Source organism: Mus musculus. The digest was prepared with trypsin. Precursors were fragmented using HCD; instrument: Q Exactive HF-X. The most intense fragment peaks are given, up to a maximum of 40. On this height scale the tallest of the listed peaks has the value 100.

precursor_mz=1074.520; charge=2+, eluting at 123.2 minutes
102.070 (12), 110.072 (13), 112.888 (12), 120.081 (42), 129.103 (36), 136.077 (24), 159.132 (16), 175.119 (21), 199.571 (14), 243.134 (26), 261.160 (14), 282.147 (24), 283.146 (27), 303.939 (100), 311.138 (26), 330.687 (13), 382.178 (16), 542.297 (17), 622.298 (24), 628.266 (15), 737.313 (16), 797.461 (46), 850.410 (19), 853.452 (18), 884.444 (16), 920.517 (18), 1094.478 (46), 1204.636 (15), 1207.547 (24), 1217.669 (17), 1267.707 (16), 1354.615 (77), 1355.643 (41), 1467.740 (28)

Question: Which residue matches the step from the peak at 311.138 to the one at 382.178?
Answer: Difference 71.040, in line with alanine (A) (residue mass 71.037).

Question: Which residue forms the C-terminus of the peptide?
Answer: R = arginine.

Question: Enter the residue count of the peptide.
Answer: A total of 18 residues.

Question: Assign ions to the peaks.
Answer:
  175.119 y(1)
  622.298 y(5)
  737.313 y(6)
  850.410 y(7)
  1094.478 y(9)
  1207.547 y(10)
  1354.615 y(11)
  1467.740 y(12)
  311.138 b(2)
  382.178 b(3)
  283.146 a(2)
  243.134 int EI
  261.160 int IF
  120.081 immonium F
  136.077 immonium Y

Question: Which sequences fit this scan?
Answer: FYAPTTIFIDEIDSIC[Carbamidomethyl]SR 99%

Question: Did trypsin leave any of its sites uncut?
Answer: It has none.

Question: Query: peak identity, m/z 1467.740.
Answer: m/z 1467.740 is due to y(12), that is, the last 12 residues (IFIDEIDSICSR), charge 1+.

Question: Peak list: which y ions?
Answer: y1, y5, y6, y7, y9, y10, y11 and y12.